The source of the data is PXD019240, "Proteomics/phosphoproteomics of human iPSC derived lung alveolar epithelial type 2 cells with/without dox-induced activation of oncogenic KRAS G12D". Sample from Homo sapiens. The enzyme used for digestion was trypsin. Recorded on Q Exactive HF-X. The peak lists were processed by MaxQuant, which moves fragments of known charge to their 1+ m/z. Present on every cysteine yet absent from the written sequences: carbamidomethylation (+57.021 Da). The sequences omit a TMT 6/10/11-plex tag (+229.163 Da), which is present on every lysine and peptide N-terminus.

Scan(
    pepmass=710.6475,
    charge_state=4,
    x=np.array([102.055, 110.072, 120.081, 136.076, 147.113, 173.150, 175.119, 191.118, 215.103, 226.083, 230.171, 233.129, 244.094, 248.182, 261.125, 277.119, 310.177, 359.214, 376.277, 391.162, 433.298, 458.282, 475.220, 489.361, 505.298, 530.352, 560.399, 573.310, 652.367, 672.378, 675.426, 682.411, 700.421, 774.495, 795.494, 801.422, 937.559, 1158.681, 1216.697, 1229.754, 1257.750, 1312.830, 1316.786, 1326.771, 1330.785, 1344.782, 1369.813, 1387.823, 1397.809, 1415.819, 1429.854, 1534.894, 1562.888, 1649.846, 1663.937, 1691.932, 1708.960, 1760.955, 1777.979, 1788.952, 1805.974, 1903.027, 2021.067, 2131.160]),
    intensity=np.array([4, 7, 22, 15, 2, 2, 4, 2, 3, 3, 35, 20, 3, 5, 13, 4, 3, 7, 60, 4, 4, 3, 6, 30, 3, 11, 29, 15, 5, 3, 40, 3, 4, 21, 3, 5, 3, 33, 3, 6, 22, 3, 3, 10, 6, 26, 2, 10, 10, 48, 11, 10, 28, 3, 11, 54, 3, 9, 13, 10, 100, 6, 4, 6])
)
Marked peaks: 102.055 imm(E), 120.081 imm(F), 136.076 imm(Y), 215.103 internal-VD, 226.083 internal-EN-18, 230.171 tag ion, 233.129 internal-PY-28, 244.094 internal-EN, 261.125 internal-PY, 277.119 internal-FE, 359.214 b1, 376.277 y1, 391.162 internal-FEN, 458.282 b2, 475.220 internal-PYVD, 489.361 y2, 560.399 y3, 573.310 b3, 672.378 b4, 675.426 y4, 774.495 y5, 801.422 b5, 937.559 y6, 1158.681 b6, 1229.754 a7, 1257.750 b7, 1316.786 a8, 1326.771 b8-18, 1344.782 b8, 1387.823 a9, 1397.809 b9-18, 1415.819 b9, 1534.894 a10, 1562.888 b10, 1663.937 a11, 1691.932 b11, 1777.979 a12, 1788.952 b12-17, 1805.974 b12, 1903.027 b13
Putative IDs:
* EVDVEKVSAFENPYVDAIK (99%)
Modified residues: only the fixed ones
Chemical formula: C121[13C]12H210N25[15N]3O39
Precursor error: -0.5 ppm
Intensity explained: 87%
Bond coverage: 18 of 18
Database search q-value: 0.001
Protein: Guanine nucleotide-binding protein G(q) subunit alpha (GNAQ, P50148)
Residues the ladder does not order: none